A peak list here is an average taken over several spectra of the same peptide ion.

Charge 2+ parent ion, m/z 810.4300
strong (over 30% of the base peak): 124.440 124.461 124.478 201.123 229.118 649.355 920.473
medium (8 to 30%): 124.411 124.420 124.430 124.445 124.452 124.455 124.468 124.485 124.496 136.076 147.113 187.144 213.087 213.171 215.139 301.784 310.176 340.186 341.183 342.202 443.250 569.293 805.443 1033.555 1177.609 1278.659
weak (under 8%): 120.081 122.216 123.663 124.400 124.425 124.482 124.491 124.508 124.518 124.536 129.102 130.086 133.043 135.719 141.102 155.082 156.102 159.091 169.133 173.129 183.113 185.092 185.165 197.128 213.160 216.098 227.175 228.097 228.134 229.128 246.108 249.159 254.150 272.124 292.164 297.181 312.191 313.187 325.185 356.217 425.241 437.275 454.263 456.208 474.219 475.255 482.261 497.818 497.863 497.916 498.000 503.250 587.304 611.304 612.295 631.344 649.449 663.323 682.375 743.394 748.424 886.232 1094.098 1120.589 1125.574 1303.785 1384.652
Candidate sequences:
#1 DILTGSIDGVPDI(+14.02)YK - 99%
PTMs: methylation on I13 | Molecular formula: C73H118N16O25 | Calculated monoisotopic mass: 1618.8454 Da | Explained intensity: 58% | Bonds covered: 12 of 14 | Protein: Galactofuranose-binding protein YtfQ (ytfQ, P39325) | Location: 241-255 | Residues the ladder does not order: D1-I2, P11-D12
Ions assigned:
y1-H2O 129.102
y1-NH3 130.086
immonium Y 136.076
y1 147.113
int(VP-CO) 169.133
int(PD-CO) 185.092
int(LT-CO) 187.144
int(VP) 197.128
a2 201.123
int(PD) 213.087
int(LT) 215.139
int(IL) 227.175
int(TGS-H2O) 228.097
b2 229.118
int(TGS) 246.108
int(GVP) 254.150
int(DGV) 272.124
y2-H2O 292.164
y2 310.176
int(PDI(+14.02)) 340.186
b3 342.202
b4-H2O 425.241
y3 437.275
b4 443.250
b5-H2O 482.261
int(PDI(+14.02)Y) 503.250
b6-H2O 569.293
b6 587.304
y5-H2O 631.344
y5 649.355
b7-H2O 682.375
y6 748.424
y7 805.443
y8 920.473
y9 1033.555
y10 1120.589
y11 1177.609
y12 1278.659

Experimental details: Derived from Escherichia coli. The peptide ions were fragmented by HCD.